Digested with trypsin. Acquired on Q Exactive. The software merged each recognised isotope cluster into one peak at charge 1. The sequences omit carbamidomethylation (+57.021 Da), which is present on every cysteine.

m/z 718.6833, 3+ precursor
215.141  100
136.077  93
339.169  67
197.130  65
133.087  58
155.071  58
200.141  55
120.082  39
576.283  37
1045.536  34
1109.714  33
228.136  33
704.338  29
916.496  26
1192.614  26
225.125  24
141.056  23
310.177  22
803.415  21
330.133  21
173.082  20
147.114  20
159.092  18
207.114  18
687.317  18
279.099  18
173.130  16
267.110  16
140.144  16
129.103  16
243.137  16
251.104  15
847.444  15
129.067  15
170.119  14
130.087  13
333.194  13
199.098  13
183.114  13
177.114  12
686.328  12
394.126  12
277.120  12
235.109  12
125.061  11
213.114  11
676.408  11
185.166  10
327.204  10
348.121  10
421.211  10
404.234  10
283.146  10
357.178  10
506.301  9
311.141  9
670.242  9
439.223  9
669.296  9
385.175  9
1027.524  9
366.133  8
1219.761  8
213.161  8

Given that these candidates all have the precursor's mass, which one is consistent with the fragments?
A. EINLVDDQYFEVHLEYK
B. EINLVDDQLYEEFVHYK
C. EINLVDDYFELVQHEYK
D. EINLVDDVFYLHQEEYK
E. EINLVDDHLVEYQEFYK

C, i.e. EINLVDDYFELVQHEYK. Match counts for b and y ions: 5 for A, 4 for B, 11 for C, 6 for D and 4 for E.

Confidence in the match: firm, 99%
Peak identities:
- 147.11: y1
- 310.18: y2
- 439.22: y3
- 576.28: y4
- 704.34: y5
- 803.42: y6
- 916.50: y7
- 1045.54: y8
- 1192.61: y9
- 243.14: b2
- 357.18: b3
- 129.10: y1-H2O
- 130.09: y1-NH3
- 421.21: y3-H2O
- 686.33: y5-H2O
- 687.32: y5-NH3
- 1027.52: y8-H2O
- 225.13: b2-H2O
- 339.17: b3-H2O
- 215.14: a2
- 185.17: internal LV-CO
- 200.14: internal IN-CO
- 213.16: internal LV
- 228.14: internal IN
- 251.10: internal DY-CO
- 267.11: internal HE
- 277.12: internal FE
- 279.10: internal DY
- 283.15: internal YF-CO
- 311.14: internal YF
- 327.20: internal NLV
- 330.13: internal VDD
- 394.13: internal DDY
- 120.08: Imm-F
- 136.08: Imm-Y